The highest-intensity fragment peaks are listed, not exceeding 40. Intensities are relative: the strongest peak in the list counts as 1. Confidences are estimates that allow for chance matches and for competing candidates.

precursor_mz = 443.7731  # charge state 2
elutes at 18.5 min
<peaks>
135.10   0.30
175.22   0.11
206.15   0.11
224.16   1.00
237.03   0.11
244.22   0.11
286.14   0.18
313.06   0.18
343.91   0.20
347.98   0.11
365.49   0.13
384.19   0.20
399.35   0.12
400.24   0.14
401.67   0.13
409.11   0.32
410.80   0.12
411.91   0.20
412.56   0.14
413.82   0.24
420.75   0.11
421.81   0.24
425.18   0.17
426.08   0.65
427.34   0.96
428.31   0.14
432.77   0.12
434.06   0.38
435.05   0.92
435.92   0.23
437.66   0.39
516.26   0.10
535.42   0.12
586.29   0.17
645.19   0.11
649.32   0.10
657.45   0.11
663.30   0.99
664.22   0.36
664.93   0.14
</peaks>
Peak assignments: y2 at 224.16 | y5 at 586.29 | y6 at 657.45 | b7 at 663.30 | y1-H2O at 135.10 | y2-H2O at 206.15 | precursor-H2O 2+ at 435.05 | b7 isotope at 664.22
Potential peptides:
* GATAIK(+6.02)DAK(+6.02), probability 95%
PTMs: a heavy SILAC label on K6 and a heavy SILAC label on K9; Elemental formula: C25[13C]12H67N11O13; Calculated monoisotopic mass: 885.5322 Da; Error: -0.7 ppm; Explained intensity: 37%; From protein: Phosphoglycerate mutase 2 (Pgam2, O70250); Position in protein: 41-49; Measured neutral mass: 885.532 Da; Stretches of unproven order: G1-T3, I5-D7, A8-K9

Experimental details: Biological source: Mus musculus. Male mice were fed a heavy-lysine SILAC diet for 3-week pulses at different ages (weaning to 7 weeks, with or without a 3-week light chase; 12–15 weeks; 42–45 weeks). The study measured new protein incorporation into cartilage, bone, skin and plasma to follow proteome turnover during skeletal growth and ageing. Recorded for this sample: treatment: pulsed SILAC heavy lysine diet. Proteins were cut into peptides with trypsin. The spectra were recorded with CID fragmentation. Fragments were measured at unit resolution, so match them within 0.5 m/z.